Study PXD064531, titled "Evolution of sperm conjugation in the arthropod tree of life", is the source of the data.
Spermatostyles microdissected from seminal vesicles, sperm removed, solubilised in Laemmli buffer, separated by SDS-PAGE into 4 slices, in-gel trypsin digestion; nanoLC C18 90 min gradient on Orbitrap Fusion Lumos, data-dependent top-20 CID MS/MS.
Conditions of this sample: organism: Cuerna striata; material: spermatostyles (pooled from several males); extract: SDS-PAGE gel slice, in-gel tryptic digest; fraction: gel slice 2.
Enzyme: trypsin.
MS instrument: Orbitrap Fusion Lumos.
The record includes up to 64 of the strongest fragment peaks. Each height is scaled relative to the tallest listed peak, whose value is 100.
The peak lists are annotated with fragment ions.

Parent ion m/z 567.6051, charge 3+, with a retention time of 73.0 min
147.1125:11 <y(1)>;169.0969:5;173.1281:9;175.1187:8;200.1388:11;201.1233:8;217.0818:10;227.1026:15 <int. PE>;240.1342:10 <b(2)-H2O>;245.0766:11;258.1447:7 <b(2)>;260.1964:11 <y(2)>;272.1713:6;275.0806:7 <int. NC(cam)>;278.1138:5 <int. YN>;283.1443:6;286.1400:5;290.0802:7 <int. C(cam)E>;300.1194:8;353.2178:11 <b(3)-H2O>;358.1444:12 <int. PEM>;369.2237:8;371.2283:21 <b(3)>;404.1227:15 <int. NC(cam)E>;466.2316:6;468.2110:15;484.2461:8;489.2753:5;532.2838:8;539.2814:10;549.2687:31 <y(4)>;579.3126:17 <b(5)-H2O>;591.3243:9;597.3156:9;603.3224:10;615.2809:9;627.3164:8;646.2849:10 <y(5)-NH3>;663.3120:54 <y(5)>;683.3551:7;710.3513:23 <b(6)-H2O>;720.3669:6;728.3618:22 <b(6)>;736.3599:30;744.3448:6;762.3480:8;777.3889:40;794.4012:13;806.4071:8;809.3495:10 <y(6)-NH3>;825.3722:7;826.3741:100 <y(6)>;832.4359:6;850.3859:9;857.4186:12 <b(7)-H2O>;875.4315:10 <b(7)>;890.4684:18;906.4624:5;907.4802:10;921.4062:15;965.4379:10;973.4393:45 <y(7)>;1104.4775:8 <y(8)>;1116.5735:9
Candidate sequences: {"EKIPEMFYNC(cam)EIK": "high, 99%"}
Modified residues: carbamidomethylation on C10; Molecular formula: C76H117N17O23S2; Theoretical neutral mass: 1699.7950 Da; Mass error: -0.9 ppm; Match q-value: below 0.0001; Observed mass: 1699.793 Da; Order taken from the database: E1-K2, P4-E5, C10-E11